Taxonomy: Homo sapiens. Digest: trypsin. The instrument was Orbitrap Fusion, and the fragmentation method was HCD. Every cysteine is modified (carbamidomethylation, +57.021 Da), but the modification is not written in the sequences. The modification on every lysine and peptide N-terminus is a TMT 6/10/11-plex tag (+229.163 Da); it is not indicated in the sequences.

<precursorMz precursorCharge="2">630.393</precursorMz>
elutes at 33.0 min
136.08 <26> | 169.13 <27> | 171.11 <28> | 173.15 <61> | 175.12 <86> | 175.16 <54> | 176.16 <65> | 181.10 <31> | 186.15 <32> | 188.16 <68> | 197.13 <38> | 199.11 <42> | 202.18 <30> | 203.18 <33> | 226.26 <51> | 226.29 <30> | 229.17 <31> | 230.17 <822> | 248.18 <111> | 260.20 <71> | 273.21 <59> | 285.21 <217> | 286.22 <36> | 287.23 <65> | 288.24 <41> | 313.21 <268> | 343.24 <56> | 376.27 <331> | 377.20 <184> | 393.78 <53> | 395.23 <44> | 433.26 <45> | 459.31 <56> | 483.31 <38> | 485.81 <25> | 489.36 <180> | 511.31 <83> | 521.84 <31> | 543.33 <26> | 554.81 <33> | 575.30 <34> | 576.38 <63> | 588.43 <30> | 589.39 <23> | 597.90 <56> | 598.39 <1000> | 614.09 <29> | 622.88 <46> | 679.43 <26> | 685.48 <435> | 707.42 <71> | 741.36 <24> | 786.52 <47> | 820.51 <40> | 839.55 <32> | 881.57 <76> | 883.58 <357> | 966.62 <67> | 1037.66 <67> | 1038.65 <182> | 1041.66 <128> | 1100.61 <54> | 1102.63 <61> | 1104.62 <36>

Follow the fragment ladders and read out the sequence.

From precursor m/z 630.393 and charge 2+, the neutral mass comes to 1258.771 Da.

y ladder, starting at 19.018 for water plus a proton, read from the C-terminus:
y1 376.27: +357.25 = K(+229.16)
y2 489.36: +113.09 = L/I
y3 588.43: +99.07 = V
y4 685.48: +97.05 = P
y5 786.52: +101.04 = T
y6 883.58: +97.06 = P
The gap from the last y ion to the whole peptide (MH+) is 376.20, which corresponds to M(+15.99) with the terminal +229.16

Here is the b series, read from the N-terminus and starting from a proton (1.007):
b1 377.20: +376.19 = M(+15.99) with the terminal +229.16
b3 575.30: +198.10 = a mass that would fit P + T

M(ox)PTPVIK matches; calculated mass 1258.772 Da. Telling L from I takes more than these masses.

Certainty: 99%
Peak annotations: 598.39 (precursor-CH4SO++); 230.17 (tag ion); 685.48 (y4+); 883.58 (y6+); 376.27 (y1+); 377.20 (b1+); 489.36 (y2+); 511.31 (b3-CH4SO+); 707.42 (b5-CH4SO+); 343.24 (y4++); 786.52 (y5+); 395.23 (PTPV internal); 820.51 (b6-CH4SO+); 575.30 (b3+); 588.43 (y3+)